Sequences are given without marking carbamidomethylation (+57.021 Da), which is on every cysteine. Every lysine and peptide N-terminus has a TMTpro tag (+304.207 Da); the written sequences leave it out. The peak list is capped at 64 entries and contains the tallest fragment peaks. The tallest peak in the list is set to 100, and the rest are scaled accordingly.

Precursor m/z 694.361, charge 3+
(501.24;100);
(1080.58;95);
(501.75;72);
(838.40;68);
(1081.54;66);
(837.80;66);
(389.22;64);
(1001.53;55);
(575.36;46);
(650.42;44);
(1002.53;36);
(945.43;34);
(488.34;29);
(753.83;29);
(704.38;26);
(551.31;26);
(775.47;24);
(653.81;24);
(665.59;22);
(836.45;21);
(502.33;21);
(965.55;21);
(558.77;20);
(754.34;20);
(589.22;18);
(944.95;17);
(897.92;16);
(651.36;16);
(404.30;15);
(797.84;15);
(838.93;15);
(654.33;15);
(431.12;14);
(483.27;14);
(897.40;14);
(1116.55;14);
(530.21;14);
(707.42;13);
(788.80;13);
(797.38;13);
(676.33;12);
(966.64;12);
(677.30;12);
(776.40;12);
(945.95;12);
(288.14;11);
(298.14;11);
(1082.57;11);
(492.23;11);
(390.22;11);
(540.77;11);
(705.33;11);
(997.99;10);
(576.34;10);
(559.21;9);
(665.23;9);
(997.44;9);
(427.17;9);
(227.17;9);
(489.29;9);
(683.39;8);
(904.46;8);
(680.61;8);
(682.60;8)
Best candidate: VFVGEEDPEAESVTLR (99%)
Share of listed intensity explained: 62% | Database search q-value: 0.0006 | From protein: Fermitin family homolog 3 (FERMT3, Q86UX7) | Location: 20-35 | Neutral mass: 2080.061 Da | Residues whose order the peaks leave open: L15-R16
Marked peaks:
(501.24;100) [y9^2];
(1080.58;95) [b7];
(501.75;72) [?];
(838.40;68) [?];
(1081.54;66) [b7 M+1];
(837.80;66) [?];
(389.22;64) [y3];
(1001.53;55) [y9];
(575.36;46) [y5];
(650.42;44) [b3];
(1002.53;36) [y9 M+1];
(945.43;34) [?];
(488.34;29) [y4];
(753.83;29) [b11^2];
(704.38;26) [y6];
(551.31;26) [b2];
(775.47;24) [y7];
(653.81;24) [b9^2];
(665.59;22) [?];
(836.45;21) [b5];
(502.33;21) [?];
(965.55;21) [b6];
(558.77;20) [y10^2];
(754.34;20) [?];
(589.22;18) [b8^2];
(944.95;17) [b15-H2O^2];
(897.92;16) [b14^2];
(651.36;16) [b3 M+1];
(404.30;15) [b1];
(797.84;15) [b12^2];
(838.93;15) [?];
(654.33;15) [?];
(431.12;14) [?];
(483.27;14) [?];
(897.40;14) [?];
(1116.55;14) [y10];
(530.21;14) [?];
(707.42;13) [b4];
(788.80;13) [?];
(797.38;13) [?];
(676.33;12) [?];
(966.64;12) [b6 M+1];
(677.30;12) [?];
(776.40;12) [y7 M+1];
(945.95;12) [?];
(288.14;11) [y2 or y5^2];
(298.14;11) [?];
(1082.57;11) [?];
(492.23;11) [?];
(390.22;11) [y3 M+1];
(540.77;11) [?];
(705.33;11) [y6 M+1];
(997.99;10) [?];
(576.34;10) [y5 M+1];
(559.21;9) [?];
(665.23;9) [?];
(997.44;9) [?];
(427.17;9) [?];
(227.17;9) [?];
(489.29;9) [y4 M+1];
(683.39;8) [?];
(904.46;8) [y8];
(680.61;8) [?];
(682.60;8) [?]

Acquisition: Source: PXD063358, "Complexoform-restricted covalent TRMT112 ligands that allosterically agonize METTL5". Sample: Homo sapiens. Conditions of this sample: strain: Ramos; material: cells; extract: streptavidin enrichment of probe-labelled proteins (protein-directed ABPP); method: TMT multiplex, MS3, Orbitrap; multiplexed conditions: DMSO or competitors FWG-1A, FWG-1B, FWG-2A, FWG-2B (50 µM, 3 h) followed by alkyne probes FWG-3A, FWG-3B, FWG-4A, FWG-4B (10 µM, 1 h); fraction: 04. Digestion enzyme: trypsin. Precursors were fragmented using CID. Fragment m/z values are accurate only to about 0.5.